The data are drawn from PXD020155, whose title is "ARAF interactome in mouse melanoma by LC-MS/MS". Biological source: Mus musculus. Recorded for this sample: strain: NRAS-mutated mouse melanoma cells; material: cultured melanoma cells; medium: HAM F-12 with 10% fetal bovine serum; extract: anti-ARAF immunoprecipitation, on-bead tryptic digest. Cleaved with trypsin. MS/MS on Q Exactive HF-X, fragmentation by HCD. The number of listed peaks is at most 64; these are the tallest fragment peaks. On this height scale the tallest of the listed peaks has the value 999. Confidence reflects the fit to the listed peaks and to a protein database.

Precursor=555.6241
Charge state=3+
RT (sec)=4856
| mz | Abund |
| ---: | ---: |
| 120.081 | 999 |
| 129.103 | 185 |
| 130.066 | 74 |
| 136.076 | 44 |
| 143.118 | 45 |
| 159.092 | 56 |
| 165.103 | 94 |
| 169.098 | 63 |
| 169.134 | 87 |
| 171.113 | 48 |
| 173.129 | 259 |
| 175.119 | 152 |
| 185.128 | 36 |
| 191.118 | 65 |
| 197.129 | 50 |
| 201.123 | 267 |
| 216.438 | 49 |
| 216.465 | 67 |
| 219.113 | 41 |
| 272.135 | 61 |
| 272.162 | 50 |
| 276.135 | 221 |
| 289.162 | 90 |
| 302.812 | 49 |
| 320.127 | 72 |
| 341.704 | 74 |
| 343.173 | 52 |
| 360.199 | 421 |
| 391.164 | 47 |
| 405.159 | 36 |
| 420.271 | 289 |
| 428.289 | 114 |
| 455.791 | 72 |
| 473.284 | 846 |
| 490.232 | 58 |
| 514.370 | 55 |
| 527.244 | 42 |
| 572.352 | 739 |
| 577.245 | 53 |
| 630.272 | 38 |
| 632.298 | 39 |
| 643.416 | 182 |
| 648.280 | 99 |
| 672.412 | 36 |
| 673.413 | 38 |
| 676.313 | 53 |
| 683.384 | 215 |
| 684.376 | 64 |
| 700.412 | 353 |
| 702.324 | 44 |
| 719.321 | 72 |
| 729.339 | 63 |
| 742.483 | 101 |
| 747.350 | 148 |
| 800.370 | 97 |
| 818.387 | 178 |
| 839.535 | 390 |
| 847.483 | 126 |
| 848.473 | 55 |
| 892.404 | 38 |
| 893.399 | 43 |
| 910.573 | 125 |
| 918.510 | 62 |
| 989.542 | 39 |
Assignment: VATM[Oxidation]AWAAFQVLANR (99%)
PTMs: oxidation on M4
Mass error: +0.0 ppm
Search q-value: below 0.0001
Taxon: Mus musculus
Fragment matches: 175.119 = y1 | 289.162 = y2 | 360.199 = y3 | 473.284 = y4 | 572.352 = y5 | 700.412 = y6 | 847.483 = y7 | 918.510 = y8 | 171.113 = b2 | 272.162 = b3 | 490.232 = b5 | 676.313 = b6 | 747.350 = b7 | 818.387 = b8 | 272.135 = y2-NH3 | 343.173 = y3-NH3 | 683.384 = y6-NH3 | 729.339 = b7-H2O | 800.370 = b8-H2O | 143.118 = a2 | 185.128 = internal LA | 191.118 = internal AF-CO | 219.113 = internal AF | 276.135 = internal FQ | 320.127 = internal ATM[Oxidation] | 391.164 = internal ATM[Oxidation]A | 405.159 = internal M[Oxidation]AW | 120.081 = imm(F) | 159.092 = imm(W)